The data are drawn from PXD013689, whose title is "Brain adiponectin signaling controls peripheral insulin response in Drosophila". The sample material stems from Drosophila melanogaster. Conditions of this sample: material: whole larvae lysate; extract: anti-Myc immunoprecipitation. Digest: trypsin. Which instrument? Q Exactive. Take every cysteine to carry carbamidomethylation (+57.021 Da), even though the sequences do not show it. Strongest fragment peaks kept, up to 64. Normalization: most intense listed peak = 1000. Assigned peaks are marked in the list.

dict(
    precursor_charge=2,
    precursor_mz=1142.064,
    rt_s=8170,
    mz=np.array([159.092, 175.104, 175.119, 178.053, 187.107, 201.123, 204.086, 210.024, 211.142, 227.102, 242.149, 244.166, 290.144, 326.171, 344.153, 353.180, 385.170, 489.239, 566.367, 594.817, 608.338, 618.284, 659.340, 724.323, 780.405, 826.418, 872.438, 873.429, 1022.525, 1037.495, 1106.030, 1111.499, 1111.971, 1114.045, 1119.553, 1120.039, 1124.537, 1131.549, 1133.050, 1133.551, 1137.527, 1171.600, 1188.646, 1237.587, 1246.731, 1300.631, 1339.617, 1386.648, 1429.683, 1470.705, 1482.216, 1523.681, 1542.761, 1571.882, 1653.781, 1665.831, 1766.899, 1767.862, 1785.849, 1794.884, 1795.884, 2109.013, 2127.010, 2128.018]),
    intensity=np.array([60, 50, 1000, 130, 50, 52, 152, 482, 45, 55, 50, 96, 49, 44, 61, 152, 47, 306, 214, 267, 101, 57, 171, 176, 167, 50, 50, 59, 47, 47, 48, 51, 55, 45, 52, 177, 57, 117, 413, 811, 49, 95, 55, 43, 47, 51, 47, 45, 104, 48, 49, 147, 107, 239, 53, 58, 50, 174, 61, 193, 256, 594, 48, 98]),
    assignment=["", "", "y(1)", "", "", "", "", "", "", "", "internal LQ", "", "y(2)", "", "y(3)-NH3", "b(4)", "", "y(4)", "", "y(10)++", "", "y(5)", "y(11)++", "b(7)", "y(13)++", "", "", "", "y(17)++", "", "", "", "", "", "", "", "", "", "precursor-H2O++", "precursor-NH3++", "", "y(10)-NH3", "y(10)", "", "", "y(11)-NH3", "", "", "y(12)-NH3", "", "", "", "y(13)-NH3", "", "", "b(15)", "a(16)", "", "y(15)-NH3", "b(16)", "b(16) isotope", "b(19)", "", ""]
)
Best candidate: AN[-17.0265]ALQNELEESRTLLEQADR [less likely]